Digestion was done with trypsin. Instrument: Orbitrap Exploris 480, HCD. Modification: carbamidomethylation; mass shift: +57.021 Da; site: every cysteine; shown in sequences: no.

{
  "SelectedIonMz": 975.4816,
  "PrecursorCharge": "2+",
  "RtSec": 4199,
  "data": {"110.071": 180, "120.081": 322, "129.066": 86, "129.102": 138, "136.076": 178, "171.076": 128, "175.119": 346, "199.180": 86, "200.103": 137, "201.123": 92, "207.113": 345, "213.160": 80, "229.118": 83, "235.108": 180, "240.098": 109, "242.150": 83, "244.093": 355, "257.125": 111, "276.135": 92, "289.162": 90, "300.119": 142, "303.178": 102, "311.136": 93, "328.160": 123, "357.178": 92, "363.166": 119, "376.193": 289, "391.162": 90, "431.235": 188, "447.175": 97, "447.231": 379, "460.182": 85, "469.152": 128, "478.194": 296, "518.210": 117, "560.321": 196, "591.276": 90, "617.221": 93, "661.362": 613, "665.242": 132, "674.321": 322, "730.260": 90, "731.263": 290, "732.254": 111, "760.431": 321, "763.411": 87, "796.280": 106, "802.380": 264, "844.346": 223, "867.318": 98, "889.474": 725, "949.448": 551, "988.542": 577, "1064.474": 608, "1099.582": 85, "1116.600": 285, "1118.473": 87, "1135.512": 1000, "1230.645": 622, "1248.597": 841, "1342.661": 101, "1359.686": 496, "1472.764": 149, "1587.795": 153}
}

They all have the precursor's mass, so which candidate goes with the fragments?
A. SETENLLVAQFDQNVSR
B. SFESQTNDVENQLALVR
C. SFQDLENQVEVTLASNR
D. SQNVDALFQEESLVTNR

Choose C, SFQDLENQVEVTLASNR.

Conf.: near certain, 99%
Peak assignments: 120.081 F immonium, 175.119 y(1), 201.123 int(VT), 207.113 a(2), 229.118 int(DL), 235.108 b(2), 244.093 int(QD), 276.135 int(FQ), 289.162 y(2), 357.178 int(QDL), 363.166 b(3), 376.193 y(3), 391.162 int(FQD), 447.231 y(4), 460.182 b(4)-18, 478.194 b(4), 591.276 b(5), 661.362 y(6), 760.431 y(7), 889.474 y(8), 988.542 y(9), 1099.582 y(10)-17, 1116.600 y(10), 1230.645 y(11), 1342.661 y(12)-17, 1359.686 y(12), 1472.764 y(13), 1587.795 y(14)
Further peaks fit a co-eluting peptide: STEEAM(ox)MADEQAQQIIADFQNEQQR, 3+, precursor 976.43. Ions: 303.178 y(2), 431.235 y(3), 447.175 b(4), 518.210 b(5), 665.242 b(6), 674.321 y(5), 796.280 b(7), 802.380 y(6), 867.318 b(8), 949.448 y(7), 1064.474 y(8), 1135.512 y(9), 1248.597 y(10)